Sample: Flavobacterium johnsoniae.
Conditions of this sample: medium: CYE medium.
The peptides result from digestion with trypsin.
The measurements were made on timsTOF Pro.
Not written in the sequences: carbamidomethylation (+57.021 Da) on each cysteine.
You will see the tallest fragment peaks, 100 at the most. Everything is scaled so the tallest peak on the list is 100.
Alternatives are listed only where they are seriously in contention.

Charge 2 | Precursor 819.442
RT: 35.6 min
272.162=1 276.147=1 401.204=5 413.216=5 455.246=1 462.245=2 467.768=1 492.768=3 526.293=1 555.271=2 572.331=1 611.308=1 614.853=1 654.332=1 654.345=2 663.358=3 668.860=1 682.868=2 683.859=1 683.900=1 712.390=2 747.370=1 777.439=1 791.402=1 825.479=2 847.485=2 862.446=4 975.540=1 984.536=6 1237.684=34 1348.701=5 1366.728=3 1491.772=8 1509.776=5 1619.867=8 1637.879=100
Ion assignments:
y3 413.216
y4 526.293
y5 663.358
y7 847.485
y8 984.536
y8++ 492.768
y11 1237.684
y12 1366.728
y12++ 683.859
b3 272.162
b4 401.204
b6 555.271
b7 654.345
b8 791.402
b9 862.446
b10 975.540
b14 1491.772
y12-H2O 1348.701
parent 1637.879
int(PGVHA) 462.245
Possible peptides: {"TGLEPGVHAIHIHEK": "99%"}
Modifications: none | Chemical formula: C73H116N22O21 | Matched intensity: 86% | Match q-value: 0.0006 | Cleavage: one end was not made by the enzyme | Order not fixed by the main ion series: T1-L3, P5-G6, H13-E14